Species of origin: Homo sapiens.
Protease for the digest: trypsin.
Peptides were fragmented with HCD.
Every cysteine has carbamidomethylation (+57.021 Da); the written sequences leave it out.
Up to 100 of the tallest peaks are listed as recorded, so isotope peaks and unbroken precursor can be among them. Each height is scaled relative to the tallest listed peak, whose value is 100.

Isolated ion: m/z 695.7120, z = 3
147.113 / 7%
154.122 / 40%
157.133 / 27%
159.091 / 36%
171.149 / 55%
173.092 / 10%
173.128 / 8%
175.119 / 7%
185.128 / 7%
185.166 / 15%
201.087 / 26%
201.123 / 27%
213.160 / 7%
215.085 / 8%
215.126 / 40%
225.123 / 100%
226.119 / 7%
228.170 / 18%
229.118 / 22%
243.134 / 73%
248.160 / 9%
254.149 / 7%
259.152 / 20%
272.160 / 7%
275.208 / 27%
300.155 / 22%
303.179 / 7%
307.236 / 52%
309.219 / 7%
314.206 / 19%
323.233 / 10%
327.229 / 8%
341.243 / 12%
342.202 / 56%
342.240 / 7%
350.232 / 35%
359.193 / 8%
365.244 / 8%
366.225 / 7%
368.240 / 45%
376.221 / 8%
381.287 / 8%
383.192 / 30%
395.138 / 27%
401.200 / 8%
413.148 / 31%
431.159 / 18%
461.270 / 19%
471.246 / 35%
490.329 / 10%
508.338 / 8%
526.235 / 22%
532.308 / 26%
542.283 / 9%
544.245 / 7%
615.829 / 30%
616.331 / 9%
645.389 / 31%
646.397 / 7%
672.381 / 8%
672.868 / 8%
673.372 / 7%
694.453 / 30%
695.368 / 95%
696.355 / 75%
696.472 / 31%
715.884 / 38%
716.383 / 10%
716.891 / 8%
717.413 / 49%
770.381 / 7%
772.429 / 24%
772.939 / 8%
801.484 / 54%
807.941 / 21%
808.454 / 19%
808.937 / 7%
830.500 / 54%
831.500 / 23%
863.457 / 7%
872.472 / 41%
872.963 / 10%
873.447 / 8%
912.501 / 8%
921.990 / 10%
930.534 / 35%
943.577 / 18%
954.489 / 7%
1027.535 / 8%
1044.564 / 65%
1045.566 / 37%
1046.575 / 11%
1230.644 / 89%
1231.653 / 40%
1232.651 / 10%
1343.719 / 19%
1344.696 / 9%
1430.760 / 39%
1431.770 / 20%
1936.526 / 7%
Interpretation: [+42.0106]-SLVEAISLWNEGVLAADKK 99%
Modified residues: acetylation on the N-terminus | Explained intensity: 55% | Protein: Neutrophil cytosol factor 2 (NCF2, P19878)
Labelled peaks: 147.113 -> y1; 157.133 -> AI-CO internal; 159.091 -> W immonium; 173.092 -> EA-CO internal; 173.128 -> IS-CO internal; 185.128 -> AI internal; 185.166 -> LV-CO internal; 201.087 -> EA internal; 201.123 -> IS internal; 213.160 -> LV internal; 225.123 -> b2-H2O; 229.118 -> VE internal; 243.134 -> b2; 254.149 -> AIS-H2O internal; 272.160 -> AIS internal; 275.208 -> y2; 300.155 -> VEA internal; 314.206 -> a3; 342.202 -> b3; 401.200 -> EAIS internal; 461.270 -> y4; 471.246 -> b4; 532.308 -> y5; 542.283 -> b5; 615.829 -> y11++; 616.331 -> y11++ isotope; 645.389 -> y6; 646.397 -> y6 isotope; 672.381 -> y12++; 715.884 -> y13++; 716.383 -> y13++ isotope; 716.891 -> y13++ 2nd isotope; 772.429 -> y14++; 801.484 -> y8; 807.941 -> y15++; 863.457 -> y16-H2O++; 872.472 -> y16++; 912.501 -> y9-H2O; 921.990 -> y17++; 930.534 -> y9; 1027.535 -> y10-NH3; 1044.564 -> y10; 1045.566 -> y10 isotope; 1046.575 -> y10 2nd isotope; 1230.644 -> y11; 1231.653 -> y11 isotope; 1232.651 -> y11 2nd isotope; 1343.719 -> y12; 1430.760 -> y13; 1431.770 -> y13 isotope